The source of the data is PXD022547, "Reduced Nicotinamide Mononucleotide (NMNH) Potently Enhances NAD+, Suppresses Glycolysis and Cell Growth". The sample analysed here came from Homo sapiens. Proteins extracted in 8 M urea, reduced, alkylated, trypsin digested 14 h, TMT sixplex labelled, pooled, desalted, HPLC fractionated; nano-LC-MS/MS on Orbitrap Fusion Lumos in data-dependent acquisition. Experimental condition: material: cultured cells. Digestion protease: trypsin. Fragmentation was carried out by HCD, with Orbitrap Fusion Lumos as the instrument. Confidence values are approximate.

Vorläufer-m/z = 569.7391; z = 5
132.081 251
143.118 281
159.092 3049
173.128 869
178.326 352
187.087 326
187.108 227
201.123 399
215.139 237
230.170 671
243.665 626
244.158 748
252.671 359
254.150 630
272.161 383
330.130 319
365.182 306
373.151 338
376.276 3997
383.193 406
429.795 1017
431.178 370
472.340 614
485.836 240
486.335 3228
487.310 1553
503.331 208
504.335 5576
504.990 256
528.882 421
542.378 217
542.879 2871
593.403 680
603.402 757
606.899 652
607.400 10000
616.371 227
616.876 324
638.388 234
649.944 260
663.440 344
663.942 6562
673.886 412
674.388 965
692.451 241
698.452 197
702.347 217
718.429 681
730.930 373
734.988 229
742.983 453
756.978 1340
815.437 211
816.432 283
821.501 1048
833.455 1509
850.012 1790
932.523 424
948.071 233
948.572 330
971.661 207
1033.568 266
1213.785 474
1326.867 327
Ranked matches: {"[+229.1629]-K[+229.1629]GLTLIELWEGLTVDDVQK[+229.1629]": 0.99}
Modified residues: a TMT 6/10/11-plex tag on the N-terminus, a TMT 6/10/11-plex tag on K1 and a TMT 6/10/11-plex tag on K19 | Molecular formula: C122[13C]12H221N26[15N]3O37 | Intensity explained: 83% | From protein: Succinyl-CoA:3-ketoacid coenzyme A transferase 1, mitochondrial (OXCT1, P55809) | Protein positions: 482-500 | Protein's organism: Homo sapiens
Matched peaks: 159.09 = immonium W; 173.13 = internal TV-CO; 201.12 = internal TV; 215.14 = internal LT; 230.17 = cleaved tag; 244.16 = y2-NH3++; 252.67 = y2++; 254.15 = internal GLT-H2O; 272.16 = internal GLT; 330.13 = internal VDD; 373.15 = internal WEG; 376.28 = y1+; 429.80 = b4++; 431.18 = internal TVDD; 486.34 = b5++; 487.31 = y2-NH3+; 504.34 = y2+; 542.88 = b6++; 603.40 = y3+; 607.40 = b7++; 663.94 = b8++; 718.43 = y4+; 756.98 = b9++; 815.44 = y5-H2O+; 821.50 = b10++; 833.46 = y5+; 850.01 = b11++; 932.52 = y6+; 948.07 = b13-H2O++; 948.57 = b13-NH3++; 971.66 = b5+; 1033.57 = y7+; 1213.79 = b7+; 1326.87 = b8+